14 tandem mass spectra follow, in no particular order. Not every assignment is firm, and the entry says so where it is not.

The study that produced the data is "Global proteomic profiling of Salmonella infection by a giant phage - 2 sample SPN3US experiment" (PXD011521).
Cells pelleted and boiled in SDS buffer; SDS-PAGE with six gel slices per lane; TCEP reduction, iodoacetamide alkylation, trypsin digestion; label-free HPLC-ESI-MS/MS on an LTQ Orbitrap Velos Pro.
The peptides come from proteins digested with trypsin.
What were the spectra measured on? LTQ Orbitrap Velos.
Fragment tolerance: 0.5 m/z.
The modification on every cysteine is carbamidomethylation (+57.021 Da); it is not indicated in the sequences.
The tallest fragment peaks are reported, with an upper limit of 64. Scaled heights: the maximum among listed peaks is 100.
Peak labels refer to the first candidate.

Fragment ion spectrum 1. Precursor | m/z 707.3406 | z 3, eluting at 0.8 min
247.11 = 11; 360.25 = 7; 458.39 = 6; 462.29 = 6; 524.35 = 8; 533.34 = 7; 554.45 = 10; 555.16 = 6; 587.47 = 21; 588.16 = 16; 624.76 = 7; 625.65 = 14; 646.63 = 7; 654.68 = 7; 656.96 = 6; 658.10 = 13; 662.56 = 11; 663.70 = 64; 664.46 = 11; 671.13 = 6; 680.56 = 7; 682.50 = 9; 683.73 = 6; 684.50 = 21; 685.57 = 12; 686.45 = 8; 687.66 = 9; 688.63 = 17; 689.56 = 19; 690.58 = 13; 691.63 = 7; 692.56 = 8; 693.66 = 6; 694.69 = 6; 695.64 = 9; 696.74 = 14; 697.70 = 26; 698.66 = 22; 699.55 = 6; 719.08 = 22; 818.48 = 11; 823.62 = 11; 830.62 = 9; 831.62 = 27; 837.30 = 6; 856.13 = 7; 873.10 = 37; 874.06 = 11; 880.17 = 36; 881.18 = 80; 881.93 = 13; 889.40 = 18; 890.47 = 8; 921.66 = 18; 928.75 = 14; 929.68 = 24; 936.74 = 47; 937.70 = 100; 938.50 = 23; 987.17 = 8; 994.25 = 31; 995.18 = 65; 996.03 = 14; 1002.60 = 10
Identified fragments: 247.11 y_2 +DI | 360.25 y_3 +L | 587.47 y_5 +QV | 684.50 y_6 +P | 929.68 y_17^2 | 555.16 b_10^2 | 654.68 b_12^2 +AQ | 719.08 b_13^2 +Q | 831.62 b_15^2 +PQ | 881.18 b_16^2 +V | 937.70 b_17^2 +L | 625.65 b_17^3 | 995.18 b_18^2 +D | 663.70 b_18^3 | 685.57 y_6 isotope
Candidate: VYAGNEHNH[Oxidation]AAQQPQVLDI - less likely, 35% / VYAGNEH[Oxidation]NHAAQQPQVLDI - less likely, 35% / none of these - less likely, 30%
The peaks do not settle the modification site.
Measured neutral mass: 2119.000 Da

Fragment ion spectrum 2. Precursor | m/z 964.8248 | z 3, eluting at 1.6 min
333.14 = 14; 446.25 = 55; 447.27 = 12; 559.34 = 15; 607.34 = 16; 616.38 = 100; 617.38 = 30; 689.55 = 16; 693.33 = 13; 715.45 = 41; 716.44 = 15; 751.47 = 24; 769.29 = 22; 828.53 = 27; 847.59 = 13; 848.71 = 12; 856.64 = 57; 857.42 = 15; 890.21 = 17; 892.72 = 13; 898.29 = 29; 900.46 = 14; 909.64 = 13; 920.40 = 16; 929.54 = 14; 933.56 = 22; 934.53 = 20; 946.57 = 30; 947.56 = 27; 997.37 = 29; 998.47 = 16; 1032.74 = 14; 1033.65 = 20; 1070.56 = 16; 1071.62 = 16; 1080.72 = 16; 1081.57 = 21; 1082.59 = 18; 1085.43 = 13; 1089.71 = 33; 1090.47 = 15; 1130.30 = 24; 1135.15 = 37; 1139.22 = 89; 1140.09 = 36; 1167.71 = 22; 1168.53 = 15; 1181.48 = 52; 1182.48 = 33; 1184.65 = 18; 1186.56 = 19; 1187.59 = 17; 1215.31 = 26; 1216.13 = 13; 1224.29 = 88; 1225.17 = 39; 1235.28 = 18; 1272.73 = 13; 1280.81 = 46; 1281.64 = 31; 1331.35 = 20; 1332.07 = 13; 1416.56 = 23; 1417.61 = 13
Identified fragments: 333.14 y_3 +TGR | 446.25 y_4 +I | 559.34 y_5 +I | 616.38 y_6 +G | 715.45 y_7 +V | 828.53 y_8 +L | 1071.62 y_10 +NE | 1186.56 y_11 +D | 856.64 y_16^2 | 1181.48 b_11 | 689.55 b_13^2 +PV | 1089.71 b_20^2 | 1139.22 b_21^2 +V | 1167.71 b_22^2 +G | 1224.29 b_23^2 +I | 1280.81 b_24^2 +I | 1331.35 b_25^2 +T | 847.59 y_16-H2O^2 | 1080.72 b_20-H2O^2 | 1215.31 b_23-H2O^2 | 447.27 y_4 isotope | 617.38 y_6 isotope | 716.44 y_7 isotope | 1182.48 b_11 isotope | 1187.59 y_11 isotope
Candidate: ALTERN[Deamidated]GFAGYPVVTEDNELVGIITGR - more likely than not, 80% / none of these - less likely, 20%
Measured neutral mass: 2891.453 Da

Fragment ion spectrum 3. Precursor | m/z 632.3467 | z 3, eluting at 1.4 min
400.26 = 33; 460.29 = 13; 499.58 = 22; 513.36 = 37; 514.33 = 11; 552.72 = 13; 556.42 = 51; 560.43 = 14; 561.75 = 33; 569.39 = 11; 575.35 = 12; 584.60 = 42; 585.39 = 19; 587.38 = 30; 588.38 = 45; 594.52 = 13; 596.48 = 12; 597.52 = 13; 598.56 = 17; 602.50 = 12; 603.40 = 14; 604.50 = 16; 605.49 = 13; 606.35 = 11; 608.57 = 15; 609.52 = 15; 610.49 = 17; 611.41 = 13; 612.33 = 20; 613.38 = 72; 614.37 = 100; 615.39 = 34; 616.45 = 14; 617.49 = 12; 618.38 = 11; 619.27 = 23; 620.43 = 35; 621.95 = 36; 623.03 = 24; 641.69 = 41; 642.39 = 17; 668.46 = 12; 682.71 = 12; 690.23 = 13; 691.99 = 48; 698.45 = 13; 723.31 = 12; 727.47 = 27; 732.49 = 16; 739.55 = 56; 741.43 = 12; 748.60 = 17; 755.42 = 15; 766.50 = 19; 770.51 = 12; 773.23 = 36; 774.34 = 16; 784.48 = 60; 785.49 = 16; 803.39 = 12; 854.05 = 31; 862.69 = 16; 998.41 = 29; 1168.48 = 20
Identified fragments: 400.26 y_4 | 513.36 y_5 +I | 614.37 y_6 +T | 727.47 y_7 +L | 784.48 y_8 +G | 561.75 y_11^2 +PQL | 698.45 y_13^2 +LC | 613.38 b_6 | 773.23 b_7 +C | 998.41 b_9 +PQ | 556.42 b_10^2 +L | 1168.48 b_11 +G | 584.60 b_11^2 | 691.99 b_13^2 +LT | 748.60 b_14^2 +I | 766.50 y_8-H2O | 739.55 b_14-H2O^2 | 641.69 b_12^2 or y_12^2 | 514.33 y_5 isotope | 615.39 y_6 isotope | 774.34 b_7 isotope | 785.49 y_8 isotope
Candidate: AVGEE[Methyl]LCPQLGLTIPVGK - about even, 45% / AVGE[Methyl]ELCPQLGLTIPVGK - about even, 45% / none of these - less likely, 10%
The peaks do not settle the modification site.
Measured neutral mass: 1894.018 Da

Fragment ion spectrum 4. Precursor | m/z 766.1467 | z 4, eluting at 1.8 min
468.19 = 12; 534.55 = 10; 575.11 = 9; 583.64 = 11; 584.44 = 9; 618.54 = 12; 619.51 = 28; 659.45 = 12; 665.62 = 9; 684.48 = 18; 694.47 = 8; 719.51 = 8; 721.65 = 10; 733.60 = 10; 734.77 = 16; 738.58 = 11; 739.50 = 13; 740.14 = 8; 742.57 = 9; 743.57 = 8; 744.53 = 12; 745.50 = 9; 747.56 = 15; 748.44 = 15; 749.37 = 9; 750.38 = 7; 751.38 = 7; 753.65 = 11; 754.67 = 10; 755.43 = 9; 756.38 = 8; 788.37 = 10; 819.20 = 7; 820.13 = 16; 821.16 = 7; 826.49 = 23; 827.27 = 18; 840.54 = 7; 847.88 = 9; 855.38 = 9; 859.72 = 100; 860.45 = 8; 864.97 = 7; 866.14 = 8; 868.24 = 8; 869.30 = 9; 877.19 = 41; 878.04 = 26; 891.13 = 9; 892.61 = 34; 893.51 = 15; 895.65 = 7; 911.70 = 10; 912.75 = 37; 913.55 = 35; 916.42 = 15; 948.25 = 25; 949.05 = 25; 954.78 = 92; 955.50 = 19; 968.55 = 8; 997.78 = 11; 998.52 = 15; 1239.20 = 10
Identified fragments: 684.48 y_12^2 | 820.13 y_15^2 +DGV | 877.19 y_16^2 +D | 855.38 b_9 | 968.55 b_10 +L | 847.88 b_18^2
Candidate: GAQATDIVVLVVAADDGVMPQTIEAIQ[Deamidated]HAK - about even, 45% / GAQATDIVVLVVAADDGVMPQ[Deamidated]TIEAIQHAK - less likely, 30% / none of these - less likely, 25%
The peaks do not settle the modification site.
Measured neutral mass: 3060.558 Da

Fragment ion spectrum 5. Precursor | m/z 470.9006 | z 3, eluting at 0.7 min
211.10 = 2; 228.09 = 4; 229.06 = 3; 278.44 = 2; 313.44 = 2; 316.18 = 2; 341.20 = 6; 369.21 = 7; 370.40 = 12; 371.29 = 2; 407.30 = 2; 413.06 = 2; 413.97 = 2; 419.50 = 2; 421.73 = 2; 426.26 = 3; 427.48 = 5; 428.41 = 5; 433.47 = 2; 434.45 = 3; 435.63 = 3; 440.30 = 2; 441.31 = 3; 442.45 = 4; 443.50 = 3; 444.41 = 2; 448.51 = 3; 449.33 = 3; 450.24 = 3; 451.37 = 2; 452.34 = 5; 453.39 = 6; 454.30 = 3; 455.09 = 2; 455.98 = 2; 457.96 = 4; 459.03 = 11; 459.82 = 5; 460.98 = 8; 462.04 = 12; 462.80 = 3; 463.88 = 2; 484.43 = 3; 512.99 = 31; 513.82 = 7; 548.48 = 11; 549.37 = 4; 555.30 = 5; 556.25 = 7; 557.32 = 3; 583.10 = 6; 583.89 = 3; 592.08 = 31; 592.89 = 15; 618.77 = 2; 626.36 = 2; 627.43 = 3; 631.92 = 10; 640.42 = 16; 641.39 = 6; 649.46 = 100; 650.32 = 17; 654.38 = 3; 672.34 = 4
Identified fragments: 441.31 y_3 +EHR | 555.30 y_4 +N | 626.36 y_5 +A | 370.40 y_6^2 +L | 512.99 y_9^2 +GLD | 548.48 y_10^2 +A | 592.08 y_11^2 +S | 649.46 y_12^2 +N[Deamidated] | 672.34 b_7 | 640.42 y_12-H2O^2
Candidate: IN[Deamidated]SAGLDLANEHR - highly likely, 90%
Bonds covered: 8 of 12 | Measured neutral mass: 1409.680 Da

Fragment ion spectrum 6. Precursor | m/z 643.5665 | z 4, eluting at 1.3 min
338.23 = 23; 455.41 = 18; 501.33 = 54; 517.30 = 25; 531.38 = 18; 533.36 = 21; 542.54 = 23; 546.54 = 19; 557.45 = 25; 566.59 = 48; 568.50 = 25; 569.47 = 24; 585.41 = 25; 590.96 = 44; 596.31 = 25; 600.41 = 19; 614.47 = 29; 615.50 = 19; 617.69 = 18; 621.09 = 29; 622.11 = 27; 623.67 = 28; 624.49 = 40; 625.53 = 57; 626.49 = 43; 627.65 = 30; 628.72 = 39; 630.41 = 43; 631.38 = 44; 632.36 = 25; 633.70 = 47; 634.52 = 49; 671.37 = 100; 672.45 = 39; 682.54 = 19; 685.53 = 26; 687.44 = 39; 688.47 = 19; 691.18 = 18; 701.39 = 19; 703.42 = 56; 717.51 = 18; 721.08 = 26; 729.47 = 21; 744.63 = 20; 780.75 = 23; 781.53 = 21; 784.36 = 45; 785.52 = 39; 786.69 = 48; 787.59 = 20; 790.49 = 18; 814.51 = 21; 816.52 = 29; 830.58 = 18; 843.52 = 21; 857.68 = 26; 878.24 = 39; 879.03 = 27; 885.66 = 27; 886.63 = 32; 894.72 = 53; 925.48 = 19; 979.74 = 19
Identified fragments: 338.23 y_2 +YR | 501.33 y_3 +Y | 614.47 y_4 +L | 671.37 y_5 +G | 784.36 y_6 +L | 682.54 b_7 | 721.08 b_14^2 | 894.72 b_16^2 +W[Dioxidation]E | 979.74 b_18^2 +LG | 672.45 y_5 isotope
Candidate: IVGSPDLKPETSESW[Dioxidation]ELGLYYR - less likely, 35% / none of these - more likely than not, 65%
Measured neutral mass: 2570.237 Da

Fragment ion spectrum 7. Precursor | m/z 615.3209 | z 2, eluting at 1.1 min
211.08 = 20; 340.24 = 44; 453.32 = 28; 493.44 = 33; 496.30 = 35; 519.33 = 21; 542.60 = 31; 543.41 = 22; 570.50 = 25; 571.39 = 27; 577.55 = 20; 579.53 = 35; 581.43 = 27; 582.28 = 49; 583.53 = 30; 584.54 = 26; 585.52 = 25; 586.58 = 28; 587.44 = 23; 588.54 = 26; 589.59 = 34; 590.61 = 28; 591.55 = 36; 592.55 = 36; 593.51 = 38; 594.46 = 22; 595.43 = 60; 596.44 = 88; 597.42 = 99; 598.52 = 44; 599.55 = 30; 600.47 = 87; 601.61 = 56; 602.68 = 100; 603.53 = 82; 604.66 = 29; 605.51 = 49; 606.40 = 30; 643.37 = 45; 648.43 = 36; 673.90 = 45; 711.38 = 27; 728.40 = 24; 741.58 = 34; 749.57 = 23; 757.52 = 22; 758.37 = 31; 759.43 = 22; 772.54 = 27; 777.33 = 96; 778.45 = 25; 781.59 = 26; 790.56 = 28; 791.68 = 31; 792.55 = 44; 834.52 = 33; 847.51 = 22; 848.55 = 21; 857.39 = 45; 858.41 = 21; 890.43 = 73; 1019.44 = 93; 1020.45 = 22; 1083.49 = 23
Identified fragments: 519.33 y_4 | 648.43 y_5 +E | 777.33 y_6 +E | 890.43 y_7 +I | 1019.44 y_8 +E | 211.08 b_2 +[Delta:H(2)C(2)]-AL | 340.24 b_3 +E | 453.32 b_4 +I | 582.28 b_5 +E | 711.38 b_6 +E | 1083.49 b_9 +MQL | 778.45 y_6 isotope | 1020.45 y_8 isotope
Candidate: [Delta:H(2)C(2)]-ALEIEEMQLK - more likely than not, 75% / none of these - less likely, 25%
Measured neutral mass: 1228.627 Da

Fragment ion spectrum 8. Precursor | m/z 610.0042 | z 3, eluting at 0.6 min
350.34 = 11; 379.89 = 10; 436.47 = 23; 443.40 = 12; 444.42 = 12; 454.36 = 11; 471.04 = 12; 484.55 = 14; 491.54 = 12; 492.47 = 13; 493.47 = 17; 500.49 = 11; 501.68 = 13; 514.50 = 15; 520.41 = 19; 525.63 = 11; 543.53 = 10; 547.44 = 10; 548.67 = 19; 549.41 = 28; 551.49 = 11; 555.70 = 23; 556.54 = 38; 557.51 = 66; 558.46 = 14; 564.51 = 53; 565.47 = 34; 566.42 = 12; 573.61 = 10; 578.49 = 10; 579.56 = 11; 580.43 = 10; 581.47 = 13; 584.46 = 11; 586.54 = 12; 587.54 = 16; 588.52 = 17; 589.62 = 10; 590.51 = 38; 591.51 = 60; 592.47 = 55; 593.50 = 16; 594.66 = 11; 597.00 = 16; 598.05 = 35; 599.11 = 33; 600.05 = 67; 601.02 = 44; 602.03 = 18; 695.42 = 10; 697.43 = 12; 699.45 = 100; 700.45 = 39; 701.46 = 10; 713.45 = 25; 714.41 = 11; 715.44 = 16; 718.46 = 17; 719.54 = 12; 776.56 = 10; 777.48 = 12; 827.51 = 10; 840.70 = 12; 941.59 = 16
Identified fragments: none
Candidate: no peptide assigned
Measured neutral mass: 1826.991 Da

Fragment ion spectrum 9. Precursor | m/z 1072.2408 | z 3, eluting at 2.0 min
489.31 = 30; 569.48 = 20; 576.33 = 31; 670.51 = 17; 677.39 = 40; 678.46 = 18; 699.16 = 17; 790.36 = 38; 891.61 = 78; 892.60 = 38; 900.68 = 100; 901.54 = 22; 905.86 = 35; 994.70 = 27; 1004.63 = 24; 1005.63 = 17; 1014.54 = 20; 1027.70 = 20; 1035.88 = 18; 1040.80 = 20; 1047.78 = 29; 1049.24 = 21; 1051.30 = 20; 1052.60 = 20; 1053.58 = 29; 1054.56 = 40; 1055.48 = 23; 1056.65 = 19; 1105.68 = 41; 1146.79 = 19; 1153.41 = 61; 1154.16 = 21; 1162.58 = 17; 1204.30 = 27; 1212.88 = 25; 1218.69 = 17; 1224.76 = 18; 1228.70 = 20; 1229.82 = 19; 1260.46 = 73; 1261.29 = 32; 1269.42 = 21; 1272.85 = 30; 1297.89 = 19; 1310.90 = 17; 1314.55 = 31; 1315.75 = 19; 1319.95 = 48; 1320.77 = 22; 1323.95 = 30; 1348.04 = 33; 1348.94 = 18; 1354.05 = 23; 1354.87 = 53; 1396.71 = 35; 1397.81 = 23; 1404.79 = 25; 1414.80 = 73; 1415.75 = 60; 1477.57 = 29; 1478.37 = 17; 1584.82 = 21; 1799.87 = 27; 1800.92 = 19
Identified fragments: 489.31 y_4 | 576.33 y_5 +S | 677.39 y_6 +T | 790.36 y_7 +L | 891.61 y_8 +T | 1004.63 y_9 +L | 1105.68 y_10 +T | 1218.69 y_11 +L | 1404.79 y_13 +GE | 1146.79 y_22^2 | 1323.95 y_26^2 | 569.48 b_6 | 670.51 b_7 +T | 1228.70 b_13 | 1414.80 b_15 +SV | 905.86 b_19^2 | 1162.58 b_24^2 | 1396.71 b_15-H2O | 1204.30 b_25-H2O^2 | 1354.87 b_28-H2O^2 | 678.46 y_6 isotope | 892.60 y_8 isotope | 1005.63 y_9 isotope | 1229.82 b_13 isotope | 1397.81 b_15-H2O isotope | 1415.75 b_15 isotope
Candidate: LDVAGITGPVAAYSVPAN[Deamidated]IGELTLTLTSEVNK - more likely than not, 75% / LDVAGITGPVAAYSVPANIGELTLTLTSEVNK at M+1 - less likely, 15%
Either deamidation, or the instrument picked a heavier isotope.
Measured neutral mass: 3213.701 Da

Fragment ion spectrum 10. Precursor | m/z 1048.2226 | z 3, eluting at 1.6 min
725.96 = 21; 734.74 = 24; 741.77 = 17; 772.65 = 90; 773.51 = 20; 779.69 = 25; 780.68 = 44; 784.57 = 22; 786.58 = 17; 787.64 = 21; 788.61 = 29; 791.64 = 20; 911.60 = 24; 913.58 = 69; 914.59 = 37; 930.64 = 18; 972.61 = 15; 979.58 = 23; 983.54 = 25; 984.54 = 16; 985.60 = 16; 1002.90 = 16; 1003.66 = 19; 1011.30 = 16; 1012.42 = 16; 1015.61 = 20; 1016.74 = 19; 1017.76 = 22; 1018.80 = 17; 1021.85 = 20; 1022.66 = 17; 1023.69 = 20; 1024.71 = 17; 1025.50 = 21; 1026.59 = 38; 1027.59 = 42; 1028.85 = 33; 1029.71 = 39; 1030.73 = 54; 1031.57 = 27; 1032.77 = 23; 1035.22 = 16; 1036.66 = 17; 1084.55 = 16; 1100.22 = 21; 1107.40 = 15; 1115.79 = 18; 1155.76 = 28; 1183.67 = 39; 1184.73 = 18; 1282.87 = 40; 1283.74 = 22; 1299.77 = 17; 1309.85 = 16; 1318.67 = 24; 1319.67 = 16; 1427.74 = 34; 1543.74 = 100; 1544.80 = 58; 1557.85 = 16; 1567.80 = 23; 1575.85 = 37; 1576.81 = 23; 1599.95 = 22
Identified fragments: none
Candidate: no confident match
Measured neutral mass: 3141.646 Da

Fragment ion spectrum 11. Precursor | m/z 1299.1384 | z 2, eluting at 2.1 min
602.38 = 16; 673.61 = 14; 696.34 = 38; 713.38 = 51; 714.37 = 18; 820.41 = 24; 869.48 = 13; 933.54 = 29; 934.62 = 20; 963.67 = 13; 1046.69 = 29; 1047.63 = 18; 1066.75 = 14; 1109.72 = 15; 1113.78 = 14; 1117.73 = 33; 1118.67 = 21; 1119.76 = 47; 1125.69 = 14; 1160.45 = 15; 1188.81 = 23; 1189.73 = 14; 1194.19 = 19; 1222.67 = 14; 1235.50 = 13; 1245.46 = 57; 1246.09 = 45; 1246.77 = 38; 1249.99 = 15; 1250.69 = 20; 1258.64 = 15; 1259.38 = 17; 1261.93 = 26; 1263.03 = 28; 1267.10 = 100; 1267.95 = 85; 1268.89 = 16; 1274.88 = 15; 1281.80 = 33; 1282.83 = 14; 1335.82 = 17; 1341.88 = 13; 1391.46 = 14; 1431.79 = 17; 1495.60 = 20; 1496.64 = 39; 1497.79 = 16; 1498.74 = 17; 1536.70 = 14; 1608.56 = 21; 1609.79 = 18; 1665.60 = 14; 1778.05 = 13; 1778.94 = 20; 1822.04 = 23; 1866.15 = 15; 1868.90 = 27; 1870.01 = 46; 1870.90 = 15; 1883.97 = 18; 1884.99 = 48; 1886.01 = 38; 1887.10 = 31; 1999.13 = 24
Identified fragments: 602.38 y_6 | 673.61 y_7 +A | 820.41 y_8 +M[Oxidation] | 933.54 y_9 +L | 1046.69 y_10 +L | 1117.73 y_11 +A | 1188.81 y_12 +A | 1335.82 y_13 +F | 1495.60 y_14 +C | 1884.99 y_17 +P[Oxidation]YL | 1999.13 y_18 +N | 1119.76 y_21^2 +PAA | 713.38 b_7 | 1778.05 b_16 | 696.34 b_7-NH3 | 1245.46 b_11-NH3 | 714.37 b_7 isotope | 934.62 y_9 isotope | 1047.63 y_10 isotope | 1118.67 y_11 isotope | 1189.73 y_12 isotope | 1886.01 y_17 isotope
Candidate: FPDPAANP[Oxidation]YLCFAALLM[Oxidation]AGLDGIK - more likely than not, 70% / none of these - less likely, 30%
Measured neutral mass: 2596.262 Da

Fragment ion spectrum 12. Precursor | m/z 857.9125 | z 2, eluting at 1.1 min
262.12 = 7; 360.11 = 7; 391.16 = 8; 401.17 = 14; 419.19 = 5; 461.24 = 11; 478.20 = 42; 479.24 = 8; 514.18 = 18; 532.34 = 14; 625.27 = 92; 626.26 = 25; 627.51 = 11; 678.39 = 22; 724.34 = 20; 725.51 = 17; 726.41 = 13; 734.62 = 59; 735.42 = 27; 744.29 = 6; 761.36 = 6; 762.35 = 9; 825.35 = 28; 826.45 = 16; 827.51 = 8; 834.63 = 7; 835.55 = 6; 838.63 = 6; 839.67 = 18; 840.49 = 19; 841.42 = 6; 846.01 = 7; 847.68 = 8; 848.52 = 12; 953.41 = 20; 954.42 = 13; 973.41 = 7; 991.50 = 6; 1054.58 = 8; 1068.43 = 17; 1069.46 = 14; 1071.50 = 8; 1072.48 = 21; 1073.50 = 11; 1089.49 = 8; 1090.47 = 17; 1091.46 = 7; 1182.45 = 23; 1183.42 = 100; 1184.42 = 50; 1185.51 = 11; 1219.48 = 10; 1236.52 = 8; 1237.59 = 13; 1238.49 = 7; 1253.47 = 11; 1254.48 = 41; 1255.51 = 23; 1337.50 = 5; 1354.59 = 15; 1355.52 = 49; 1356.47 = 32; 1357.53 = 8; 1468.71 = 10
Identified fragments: 262.12 y_2 +SR | 391.16 y_3 +E | 478.20 y_4 +S | 625.27 y_5 +F | 724.34 y_6 +V | 825.35 y_7 +T | 954.42 y_8 +Q[Deamidated] | 1069.46 y_9 +D | 1183.42 y_10 +N | 1254.48 y_11 +A | 1355.52 y_12 +T | 678.39 y_12^2 | 1468.71 y_13 +I | 734.62 y_13^2 | 360.11 b_3 +FVI | 461.24 b_4 +T | 532.34 b_5 +A | 761.36 b_7 +ND | 991.50 b_9 +Q[Deamidated]T | 1090.47 b_10 +V | 1237.59 b_11 +F | 1236.52 y_11-H2O | 1337.50 y_12-H2O | 514.18 b_5-H2O | 744.29 b_7-NH3 | 973.41 b_9-H2O | 1072.48 b_10-H2O | 1219.48 b_11-H2O | 479.24 y_4 isotope | 626.26 y_5 isotope | 826.45 y_7 isotope | 1091.46 b_10 isotope | 1184.42 y_10 isotope | 1238.49 b_11 isotope | 1255.51 y_11 isotope | 1356.47 y_12 isotope
Candidate: FVITANDQ[Deamidated]TVFSESR - about even, 50% / FVITAN[Deamidated]DQTVFSESR - about even, 45%
The peaks do not settle the modification site.
Measured neutral mass: 1713.810 Da

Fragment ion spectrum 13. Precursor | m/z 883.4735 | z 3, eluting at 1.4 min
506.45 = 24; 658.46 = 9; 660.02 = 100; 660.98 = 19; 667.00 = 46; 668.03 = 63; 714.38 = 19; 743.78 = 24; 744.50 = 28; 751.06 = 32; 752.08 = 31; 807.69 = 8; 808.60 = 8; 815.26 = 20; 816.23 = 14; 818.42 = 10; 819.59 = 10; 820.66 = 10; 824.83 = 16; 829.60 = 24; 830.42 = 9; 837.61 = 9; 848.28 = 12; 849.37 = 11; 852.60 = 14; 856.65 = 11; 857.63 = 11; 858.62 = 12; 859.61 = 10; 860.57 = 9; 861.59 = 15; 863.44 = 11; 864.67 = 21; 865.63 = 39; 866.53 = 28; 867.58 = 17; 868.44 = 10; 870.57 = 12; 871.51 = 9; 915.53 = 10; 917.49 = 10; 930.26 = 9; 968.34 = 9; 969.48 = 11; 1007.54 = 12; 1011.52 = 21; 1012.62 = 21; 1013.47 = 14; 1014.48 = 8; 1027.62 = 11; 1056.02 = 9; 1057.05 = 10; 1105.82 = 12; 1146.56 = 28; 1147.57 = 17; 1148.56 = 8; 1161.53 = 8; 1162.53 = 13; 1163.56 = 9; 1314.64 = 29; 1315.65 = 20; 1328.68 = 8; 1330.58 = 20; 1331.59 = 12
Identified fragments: 1011.52 y_9 | 668.03 y_12^2 +P[Oxidation]PL | 917.49 b_8 | 1146.56 b_10 +TQ | 1314.64 b_12 +PA | 819.59 b_15^2 +P[Oxidation]PL | 714.38 y_6 or b_13^2 | 1147.57 b_10 isotope | 1315.65 b_12 isotope
Candidate: LAYLSQQLTQPAP[Oxidation]PLPVTPVPDMR - less likely, 10% / LAYLSQQLTQPAPP[Oxidation]LPVTPVPDMR - less likely, 10% / LAYLSQQLTQP[Oxidation]APPLPVTPVPDMR - less likely, 10% / none of these - more likely than not, 70%
The peaks do not settle the modification site.
Measured neutral mass: 2647.399 Da

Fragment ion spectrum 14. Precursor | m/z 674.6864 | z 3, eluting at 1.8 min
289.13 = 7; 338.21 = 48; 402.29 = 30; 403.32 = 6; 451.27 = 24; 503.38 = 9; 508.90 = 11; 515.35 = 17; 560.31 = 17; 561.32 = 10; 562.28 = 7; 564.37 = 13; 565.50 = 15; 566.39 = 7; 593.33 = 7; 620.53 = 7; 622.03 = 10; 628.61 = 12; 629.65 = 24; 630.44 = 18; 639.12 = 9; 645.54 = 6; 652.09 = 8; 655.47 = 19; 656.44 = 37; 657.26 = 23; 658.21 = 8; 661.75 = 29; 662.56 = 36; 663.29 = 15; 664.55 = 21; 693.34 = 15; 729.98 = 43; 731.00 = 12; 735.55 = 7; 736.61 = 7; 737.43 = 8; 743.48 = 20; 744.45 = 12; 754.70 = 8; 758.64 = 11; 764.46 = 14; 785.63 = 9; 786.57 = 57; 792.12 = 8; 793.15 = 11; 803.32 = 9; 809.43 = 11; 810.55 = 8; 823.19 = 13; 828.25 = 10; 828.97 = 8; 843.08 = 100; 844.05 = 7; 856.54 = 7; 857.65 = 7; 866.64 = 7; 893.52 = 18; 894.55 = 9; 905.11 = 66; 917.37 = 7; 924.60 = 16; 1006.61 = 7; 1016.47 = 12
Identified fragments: 338.21 y_2 +YR | 451.27 y_3 +L | 564.37 y_4 +L | 693.34 y_5 +E | 764.46 y_6 +A | 893.52 y_7 +Q[Deamidated] | 1006.61 y_8 +L | 905.11 y_15^2 | 593.33 b_5 | 803.32 b_7 +PL | 917.37 b_8 +N | 1016.47 b_9 +V | 508.90 b_9^2 | 565.50 b_10^2 +L | 729.98 b_13^2 +Q[Deamidated]AE | 786.57 b_14^2 +L | 843.08 b_15^2 +L | 924.60 b_16^2 +Y | 656.44 b_12-H2O^2 | 894.55 y_7 isotope
Candidate: NVYTDPLNVLQ[Deamidated]AELLYR - almost certain, 99%
Bonds covered: 12 of 16 | Measured neutral mass: 2021.037 Da